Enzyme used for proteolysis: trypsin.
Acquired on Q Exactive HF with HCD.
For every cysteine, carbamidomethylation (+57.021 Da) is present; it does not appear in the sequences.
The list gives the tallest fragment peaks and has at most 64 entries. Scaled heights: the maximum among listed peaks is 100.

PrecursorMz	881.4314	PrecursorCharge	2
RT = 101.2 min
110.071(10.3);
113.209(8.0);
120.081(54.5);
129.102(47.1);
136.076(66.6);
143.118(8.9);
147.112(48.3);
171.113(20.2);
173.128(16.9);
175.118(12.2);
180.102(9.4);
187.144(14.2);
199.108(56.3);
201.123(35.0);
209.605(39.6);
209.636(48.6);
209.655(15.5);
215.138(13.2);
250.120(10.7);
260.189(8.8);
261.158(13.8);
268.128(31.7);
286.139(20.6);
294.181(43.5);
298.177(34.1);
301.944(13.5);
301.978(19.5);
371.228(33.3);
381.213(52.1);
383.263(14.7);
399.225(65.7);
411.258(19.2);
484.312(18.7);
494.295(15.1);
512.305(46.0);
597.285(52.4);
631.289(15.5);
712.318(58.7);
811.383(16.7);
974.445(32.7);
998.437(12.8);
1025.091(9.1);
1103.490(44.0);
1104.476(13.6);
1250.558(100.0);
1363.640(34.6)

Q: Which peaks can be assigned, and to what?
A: F immonium = 120.081, y1-H2O = 129.102, Y immonium = 136.076, y1 = 147.112, a2 = 171.113, internal SL-CO = 173.128, b2 = 199.108, internal SL = 201.123, internal IF = 261.158, b3-H2O = 268.128, b3 = 286.139, y2 = 294.181, internal PSL = 298.177, a4 = 371.228, b4-H2O = 381.213, b4 = 399.225, internal PSLI = 411.258, a5 = 484.312, b5-H2O = 494.295, b5 = 512.305, y5 = 597.285, y6 = 712.318, y7 = 811.383, y8 = 974.445, y9 = 1103.490, y10 = 1250.558, y11 = 1363.640

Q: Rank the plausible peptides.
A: TPSLIFEYVN[+0.9840]STDFK
P(correct): 99%
Other contenders: none in contention

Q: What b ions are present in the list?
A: b2, b3, b4 and b5.